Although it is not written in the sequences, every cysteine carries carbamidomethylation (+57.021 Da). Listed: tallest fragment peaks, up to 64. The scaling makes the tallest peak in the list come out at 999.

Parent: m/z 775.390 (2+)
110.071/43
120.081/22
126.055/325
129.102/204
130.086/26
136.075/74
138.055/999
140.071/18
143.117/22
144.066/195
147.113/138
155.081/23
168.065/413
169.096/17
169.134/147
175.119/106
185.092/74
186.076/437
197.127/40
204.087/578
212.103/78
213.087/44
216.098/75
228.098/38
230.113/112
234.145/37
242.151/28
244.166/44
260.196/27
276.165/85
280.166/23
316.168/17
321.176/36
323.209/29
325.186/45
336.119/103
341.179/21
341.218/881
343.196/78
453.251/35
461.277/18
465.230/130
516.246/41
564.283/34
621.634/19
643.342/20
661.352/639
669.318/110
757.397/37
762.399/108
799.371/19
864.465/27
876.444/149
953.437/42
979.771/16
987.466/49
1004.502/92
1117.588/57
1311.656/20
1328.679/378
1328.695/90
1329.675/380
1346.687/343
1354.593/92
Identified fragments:
y1-18: 129.10
y1-17: 130.09
HexNAc fragment: 138.06
HexNAc fragment: 144.07
y1: 147.11
HexNAc-2H2O: 168.07
internal PV-28: 169.13
HexNAc-H2O: 186.08
internal PV: 197.13
HexNAc: 204.09
b2-18: 212.10
b2-17: 213.09
internal NT: 216.10
b2: 230.11
y2: 234.15
internal LQ: 242.15
y3: 321.18
b3-18: 325.19
b3: 343.20
b4-18: 453.25
y5: 465.23
y7-18: 643.34
y7: 661.35
b6-17: 669.32
y8: 762.40
b8-18: 864.47
y9: 876.44
y10-17: 987.47
y10: 1004.50
y11: 1117.59
Y0: 1346.69
Shortlist:
- QTLQNTPVGSSSK plus O-linked sugar of composition HexNAc1 (+203.079 Da), site not determined - 90%

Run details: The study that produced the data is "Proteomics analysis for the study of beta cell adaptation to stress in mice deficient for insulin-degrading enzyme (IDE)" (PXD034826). Biological source: Mus musculus. Experimental condition: strain: NOD; material: pancreatic islets. Protease: trypsin. Measurements were performed with timsTOF as the instrument. Multiply charged fragments may be listed at their singly charged m/z, since the data were charge-deconvoluted.